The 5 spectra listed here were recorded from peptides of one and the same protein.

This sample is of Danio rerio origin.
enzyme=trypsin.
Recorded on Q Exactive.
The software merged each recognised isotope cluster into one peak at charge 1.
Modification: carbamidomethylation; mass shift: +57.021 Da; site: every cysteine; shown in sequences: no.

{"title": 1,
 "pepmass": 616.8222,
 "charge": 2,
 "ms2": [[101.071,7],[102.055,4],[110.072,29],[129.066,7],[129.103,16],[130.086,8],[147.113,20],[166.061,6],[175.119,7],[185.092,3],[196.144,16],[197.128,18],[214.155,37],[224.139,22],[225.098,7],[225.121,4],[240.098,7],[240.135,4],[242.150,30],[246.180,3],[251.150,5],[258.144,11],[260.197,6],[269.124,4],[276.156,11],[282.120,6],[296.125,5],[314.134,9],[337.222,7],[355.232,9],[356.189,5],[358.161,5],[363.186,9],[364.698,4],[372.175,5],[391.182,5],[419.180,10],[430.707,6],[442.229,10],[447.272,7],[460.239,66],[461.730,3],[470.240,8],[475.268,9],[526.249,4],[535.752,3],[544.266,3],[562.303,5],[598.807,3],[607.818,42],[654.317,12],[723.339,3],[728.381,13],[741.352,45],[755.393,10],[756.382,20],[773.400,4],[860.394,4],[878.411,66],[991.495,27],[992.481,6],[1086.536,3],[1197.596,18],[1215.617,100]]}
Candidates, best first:
1. QLIHSGHPSEK (99%)
Fragment annotation: a1 101.071, Imm-E 102.055, Imm-H 110.072, y1-H2O 129.103, y1-NH3 130.086, y1 147.113, int. PS 185.092, a2 214.155, b2-H2O 224.139, int. HS 225.098, b2-NH3 225.121, b2 242.150, int. IH 251.150, y2-H2O 258.144, y2 276.156, int. HSG 282.120, int. PSE-H2O 296.125, int. PSE 314.134, b3-H2O 337.222, b3 355.232, y3 363.186, int. HSGH 419.180, y8-H2O^2+ 430.707, y4-H2O 442.229, y4 460.239, b9-H2O^2+ 470.240, b4-NH3 475.268, b5-NH3 562.303, precursor-H2O^2+ 607.818, y6 654.317, y7-H2O 723.339, y7 741.352, b7-H2O 755.393, b7-NH3 756.382, b7 773.400, y8-H2O 860.394, y8 878.411, y9 991.495, b10 1086.536

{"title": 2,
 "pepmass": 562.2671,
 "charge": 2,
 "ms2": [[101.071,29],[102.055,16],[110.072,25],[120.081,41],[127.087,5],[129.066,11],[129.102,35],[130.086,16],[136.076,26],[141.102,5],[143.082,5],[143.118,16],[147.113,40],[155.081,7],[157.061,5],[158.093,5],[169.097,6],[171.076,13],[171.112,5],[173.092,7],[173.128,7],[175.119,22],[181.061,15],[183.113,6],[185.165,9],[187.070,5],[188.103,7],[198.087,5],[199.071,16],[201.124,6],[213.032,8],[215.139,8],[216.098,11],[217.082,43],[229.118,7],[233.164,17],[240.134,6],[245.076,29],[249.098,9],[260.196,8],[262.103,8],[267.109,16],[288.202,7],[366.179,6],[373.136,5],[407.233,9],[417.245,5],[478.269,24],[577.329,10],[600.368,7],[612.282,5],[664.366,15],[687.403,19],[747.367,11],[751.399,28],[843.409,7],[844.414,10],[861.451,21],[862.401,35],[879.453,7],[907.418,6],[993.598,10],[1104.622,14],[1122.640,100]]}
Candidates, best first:
1. DEQSSVAM[Oxidation]LK (99%)
Fragment annotation: Imm-Q 101.071, Imm-E 102.055, y1-H2O 129.102, y1-NH3 130.086, y1 147.113, a2 217.082, b2 245.076, y2 260.196, b3 373.136, y3 407.233, y4 478.269, y5 577.329, y6-CH4SO 600.368, y6 664.366, y7-CH4SO 687.403, y7 751.399, y8-H2O 861.451, y8 879.453

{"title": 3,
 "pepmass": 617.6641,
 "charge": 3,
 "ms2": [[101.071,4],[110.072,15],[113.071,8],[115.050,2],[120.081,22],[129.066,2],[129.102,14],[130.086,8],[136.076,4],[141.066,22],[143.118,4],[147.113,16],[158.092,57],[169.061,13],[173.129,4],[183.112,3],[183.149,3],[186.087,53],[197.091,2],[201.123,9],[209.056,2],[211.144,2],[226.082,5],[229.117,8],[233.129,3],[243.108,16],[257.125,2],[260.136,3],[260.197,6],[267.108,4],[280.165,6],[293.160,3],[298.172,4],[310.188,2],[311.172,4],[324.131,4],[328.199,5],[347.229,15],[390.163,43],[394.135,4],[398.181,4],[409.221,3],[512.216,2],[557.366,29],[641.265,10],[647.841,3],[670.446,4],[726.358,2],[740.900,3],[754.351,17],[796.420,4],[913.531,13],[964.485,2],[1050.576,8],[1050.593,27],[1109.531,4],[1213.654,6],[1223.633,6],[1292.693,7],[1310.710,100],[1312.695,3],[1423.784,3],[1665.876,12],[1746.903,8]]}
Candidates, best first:
1. NAGQGIPYHNEIPISLK (99%)
Fragment annotation: Imm-Q 101.071, Imm-H 110.072, int. AG 129.066, y1-H2O 129.102, y1-NH3 130.086, Imm-Y 136.076, y1 147.113, a2 158.092, b2-NH3 169.061, int. IS-CO 173.129, int. IS-H2O 183.112, int. IP-CO 183.149, b2 186.087, int. IS 201.123, int. IP 211.144, b3-NH3 226.082, b3 243.108, int. AGQ 257.125, y2 260.197, y3 347.229, int. PYH 398.181, y5 557.366, int. PYHNE 641.265, y6 670.446, int. PYHNEI 754.351, y14-NH3^2+ 796.420, y8 913.531, y9 1050.593, y10 1213.654, y11-H2O 1292.693, y11 1310.710, y12 1423.784, y15 1665.876

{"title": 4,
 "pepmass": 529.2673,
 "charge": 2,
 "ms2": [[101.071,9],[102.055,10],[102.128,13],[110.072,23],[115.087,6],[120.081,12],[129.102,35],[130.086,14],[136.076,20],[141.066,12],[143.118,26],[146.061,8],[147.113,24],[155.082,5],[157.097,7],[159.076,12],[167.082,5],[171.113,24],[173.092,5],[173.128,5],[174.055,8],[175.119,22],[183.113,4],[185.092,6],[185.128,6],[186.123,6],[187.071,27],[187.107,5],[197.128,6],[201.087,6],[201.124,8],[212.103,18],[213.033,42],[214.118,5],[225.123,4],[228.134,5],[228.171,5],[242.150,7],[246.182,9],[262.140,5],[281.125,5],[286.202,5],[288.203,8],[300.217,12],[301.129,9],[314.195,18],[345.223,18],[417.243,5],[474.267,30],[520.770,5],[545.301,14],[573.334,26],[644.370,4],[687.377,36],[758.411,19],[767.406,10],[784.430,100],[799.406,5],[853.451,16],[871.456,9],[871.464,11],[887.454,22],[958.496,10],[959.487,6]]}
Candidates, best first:
1. ADSPNVEGIR (99%)
Fragment annotation: Imm-E 102.055, a2 159.076, y1 175.119, b2 187.071, y2 288.203, y3 345.223, y4 474.267, y5 573.334, y6 687.377, y7-NH3 767.406, y7 784.430, y8-H2O 853.451, y8 871.464

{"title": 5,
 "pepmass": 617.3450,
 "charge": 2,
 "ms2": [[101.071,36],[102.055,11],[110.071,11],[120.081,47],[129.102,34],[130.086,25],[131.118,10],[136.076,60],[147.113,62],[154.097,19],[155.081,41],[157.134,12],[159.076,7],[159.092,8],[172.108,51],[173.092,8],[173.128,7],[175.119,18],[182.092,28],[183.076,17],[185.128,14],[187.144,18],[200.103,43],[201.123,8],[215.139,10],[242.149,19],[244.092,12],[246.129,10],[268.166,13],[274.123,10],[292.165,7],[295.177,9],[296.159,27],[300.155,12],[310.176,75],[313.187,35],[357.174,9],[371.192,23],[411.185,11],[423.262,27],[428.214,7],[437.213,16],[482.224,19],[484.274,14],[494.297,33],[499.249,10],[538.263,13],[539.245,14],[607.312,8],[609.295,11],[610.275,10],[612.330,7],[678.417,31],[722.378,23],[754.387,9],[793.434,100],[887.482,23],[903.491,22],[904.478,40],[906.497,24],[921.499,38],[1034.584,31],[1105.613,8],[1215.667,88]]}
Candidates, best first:
1. QALQDALALYK (99%)
Fragment annotation: a1 101.071, y1-H2O 129.102, y1-NH3 130.086, Imm-Y 136.076, y1 147.113, int. AL-CO 157.134, a2 172.108, b2-H2O 182.092, b2-NH3 183.076, int. AL 185.128, b2 200.103, int. LQ 242.149, int. QD 244.092, y2-H2O 292.165, b3-H2O 295.177, b3-NH3 296.159, int. DAL 300.155, y2 310.176, b3 313.187, int. LQD 357.174, int. DALA 371.192, y3 423.262, int. ALQD 428.214, y4 494.297, b5-H2O 538.263, b5-NH3 539.245, b6-H2O 609.295, y6 678.417, b7-H2O 722.378, y8-H2O 903.491, y8-NH3 904.478, b9-H2O 906.497, y8 921.499, y9 1034.584

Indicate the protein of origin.
Spectrin beta chain (sptbn1, A0AB13A3L2).